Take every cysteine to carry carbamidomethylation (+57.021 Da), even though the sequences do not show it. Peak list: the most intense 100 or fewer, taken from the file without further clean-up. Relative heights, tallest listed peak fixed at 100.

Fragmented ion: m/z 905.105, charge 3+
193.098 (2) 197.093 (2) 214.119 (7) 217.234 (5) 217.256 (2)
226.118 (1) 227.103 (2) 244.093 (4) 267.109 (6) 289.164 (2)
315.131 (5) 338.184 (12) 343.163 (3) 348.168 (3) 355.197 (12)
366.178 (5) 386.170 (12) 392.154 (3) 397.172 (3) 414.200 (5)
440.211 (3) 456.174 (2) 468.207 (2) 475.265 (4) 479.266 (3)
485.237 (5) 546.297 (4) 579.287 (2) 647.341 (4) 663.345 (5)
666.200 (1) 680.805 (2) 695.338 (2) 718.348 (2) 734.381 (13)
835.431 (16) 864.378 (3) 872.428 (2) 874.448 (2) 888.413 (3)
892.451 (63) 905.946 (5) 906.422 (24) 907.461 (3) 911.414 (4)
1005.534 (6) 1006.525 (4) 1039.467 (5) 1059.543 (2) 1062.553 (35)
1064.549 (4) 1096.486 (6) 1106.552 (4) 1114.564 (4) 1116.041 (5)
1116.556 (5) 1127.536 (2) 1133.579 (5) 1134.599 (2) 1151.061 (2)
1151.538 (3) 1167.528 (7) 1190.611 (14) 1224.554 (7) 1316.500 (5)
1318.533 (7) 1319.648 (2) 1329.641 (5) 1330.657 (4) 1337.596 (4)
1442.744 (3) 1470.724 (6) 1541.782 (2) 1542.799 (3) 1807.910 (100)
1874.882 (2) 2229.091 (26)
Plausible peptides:
  VNEAAPEKPQDDTGAGAGLGTSTASVNR [secure]
Mods: none
Elemental formula: C110H181N35O45
Bond coverage: 17 of 27
Organism: Danio rerio
Order not shown by the fragments: V1-N2, P6-K8, P9-Q10, D11-A15, S25-V26, N27-R28
Matched peaks: 197.093 [b2-NH3], 214.119 [b2], 226.118 [int PQ], 227.103 [int PE], 244.093 [int NE], 289.164 [y2], 315.131 [int NEA], 343.163 [b3], 355.197 [int PEK], 386.170 [int NEAA], 397.172 [b4-NH3], 414.200 [b4], 456.174 [int PQDD], 468.207 [b5-NH3], 475.265 [y4], 485.237 [b5], 546.297 [y5], 647.341 [y6], 695.338 [int PEKPQD], 734.381 [y7], 835.431 [y8], 874.448 [y9-H2O], 892.451 [y9], 1005.534 [y10], 1062.553 [y11], 1064.549 [b10], 1106.552 [y23-NH3 2+], 1133.579 [y12], 1190.611 [y13], 1874.882 [y20], 2229.091 [y23]

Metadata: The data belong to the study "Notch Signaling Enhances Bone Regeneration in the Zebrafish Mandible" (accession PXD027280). Taxonomy: Danio rerio. Sample details: material: regenerating mandible tissue. Enzyme: trypsin. Run on Q Exactive HF. Where isotope peaks gave a fragment's charge, it was converted to its singly charged m/z.